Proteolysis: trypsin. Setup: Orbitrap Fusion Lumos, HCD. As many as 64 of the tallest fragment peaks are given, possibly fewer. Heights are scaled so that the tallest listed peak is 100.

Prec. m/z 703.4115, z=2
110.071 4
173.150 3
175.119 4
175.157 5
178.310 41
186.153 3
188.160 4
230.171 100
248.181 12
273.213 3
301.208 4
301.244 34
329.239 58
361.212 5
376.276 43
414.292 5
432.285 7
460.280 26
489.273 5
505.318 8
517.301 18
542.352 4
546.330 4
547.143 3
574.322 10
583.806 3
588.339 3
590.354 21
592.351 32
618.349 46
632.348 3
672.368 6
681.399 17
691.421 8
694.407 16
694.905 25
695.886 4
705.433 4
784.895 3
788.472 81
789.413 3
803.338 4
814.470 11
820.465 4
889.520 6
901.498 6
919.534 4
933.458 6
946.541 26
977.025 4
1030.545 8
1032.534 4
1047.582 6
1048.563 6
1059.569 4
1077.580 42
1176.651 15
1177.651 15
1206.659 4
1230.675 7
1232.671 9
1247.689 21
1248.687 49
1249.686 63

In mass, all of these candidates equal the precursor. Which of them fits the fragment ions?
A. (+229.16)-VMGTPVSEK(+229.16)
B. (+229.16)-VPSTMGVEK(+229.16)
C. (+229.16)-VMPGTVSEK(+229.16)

A - (+229.16)-VMGTPVSEK(+229.16). b and y ions matched to peaks: 15 for A, 6 for B and 11 for C.

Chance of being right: 99%
Annotation:
intact tag 230.171
a_1 301.244
b_1 329.239
y_1 376.276
a_2 432.285
b_2 460.280
y_2 505.318
b_3 517.301
a_4 590.354
y_3 592.351
b_4 618.349
y_4 691.421
parent-H2O^2+ 694.407
parent-H2O^2+ 13C 694.905
y_5 788.472
b_6 814.470
y_6 889.520
b_7 901.498
y_7 946.541
b_8 1030.545
y_8-H2O 1059.569
y_8 1077.580
Probably mixed in: (+229.16)-MQVDETVK(+229.16), 2+, precursor 704.40. Ions: b_2 489.273, b_3 588.339, y_4 705.433, y_5 820.465, y_6 919.534, b_6 933.458, y_7 1047.582